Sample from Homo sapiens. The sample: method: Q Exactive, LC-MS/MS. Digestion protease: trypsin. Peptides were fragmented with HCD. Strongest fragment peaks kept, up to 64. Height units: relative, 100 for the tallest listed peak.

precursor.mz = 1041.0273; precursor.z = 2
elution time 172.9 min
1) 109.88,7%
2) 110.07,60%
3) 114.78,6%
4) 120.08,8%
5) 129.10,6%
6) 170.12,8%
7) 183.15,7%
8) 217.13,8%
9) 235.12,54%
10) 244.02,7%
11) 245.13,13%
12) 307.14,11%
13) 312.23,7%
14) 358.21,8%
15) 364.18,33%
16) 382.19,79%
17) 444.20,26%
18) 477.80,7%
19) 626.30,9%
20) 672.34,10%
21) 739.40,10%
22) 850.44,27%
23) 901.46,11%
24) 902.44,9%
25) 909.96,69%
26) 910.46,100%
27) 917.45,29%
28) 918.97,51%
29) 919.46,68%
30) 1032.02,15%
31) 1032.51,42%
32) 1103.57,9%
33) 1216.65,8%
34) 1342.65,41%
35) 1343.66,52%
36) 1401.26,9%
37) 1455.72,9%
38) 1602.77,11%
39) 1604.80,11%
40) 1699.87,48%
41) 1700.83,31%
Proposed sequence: FPHPFLPNVDFVGGLHC[Carbamidomethyl]K, probability 0.90
Modifications: carbamidomethylation on C17 | Precursor mass error: +2.3 ppm | Protein: UDP-glucuronosyltransferase 2B10 (UGT2B10, P36537) | Location: 265-282 | Protein's organism: Homo sapiens | Neutral mass: 2080.040 Da
What each peak is: y2 at 307.14; y3 at 444.20; y8 at 917.45; y9 at 1032.51; y12 at 1342.65; y13 at 1455.72; y15 at 1699.87; y15^2 at 850.44; y16^2 at 918.97; b2 at 245.13; b3 at 382.19; b5 at 626.30; b6 at 739.40; y1-H2O at 129.10; y16-H2O^2 at 909.96; y16-NH3^2 at 910.46; b3-H2O at 364.18; a2 at 217.13; parent-H2O^2 at 1032.02; int PH at 235.12; int PFL at 358.21; int PNVDFV at 672.34; Imm-H at 110.07; Imm-F at 120.08